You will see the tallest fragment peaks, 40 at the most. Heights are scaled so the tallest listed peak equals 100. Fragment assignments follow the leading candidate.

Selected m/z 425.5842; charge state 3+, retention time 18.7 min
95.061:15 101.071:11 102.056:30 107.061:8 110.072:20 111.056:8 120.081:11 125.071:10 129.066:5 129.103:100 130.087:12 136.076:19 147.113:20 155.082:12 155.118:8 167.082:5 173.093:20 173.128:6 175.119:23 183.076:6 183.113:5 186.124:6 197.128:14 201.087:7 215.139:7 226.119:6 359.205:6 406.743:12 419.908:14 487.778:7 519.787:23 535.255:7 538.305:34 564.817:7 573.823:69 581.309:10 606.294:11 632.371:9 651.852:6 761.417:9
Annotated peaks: 175.119 [y1+ +R]; 359.205 [y3+ +PS]; 487.778 [y8++]; 538.305 [y9++ +T]; 573.823 [y10++ +A]; 564.817 [y10-H2O++]; 183.113 [b2-NH3+]; 419.908 [prec-NH3+++]; 101.071 [imm Q]; 120.081 [imm F]
Call: KATAFLQRPSR
Chance of being right: 99%
Chemical formula: C56H95N19O15
Theoretical neutral mass: 1273.7255 Da
Mass error: +4.1 ppm
Bond coverage: 5 of 10
Order not shown by the fragments: A4-R8, P9-S10

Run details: The study's record names Homo sapiens and Mus musculus. Experimental condition: strain: hiPSC-derived induced neurons; material: induced neurons; time: 3 weeks; extract: postsynaptic density fraction. For digestion, trypsin was used. Note that the data were acquired on Q Exactive with HCD fragmentation.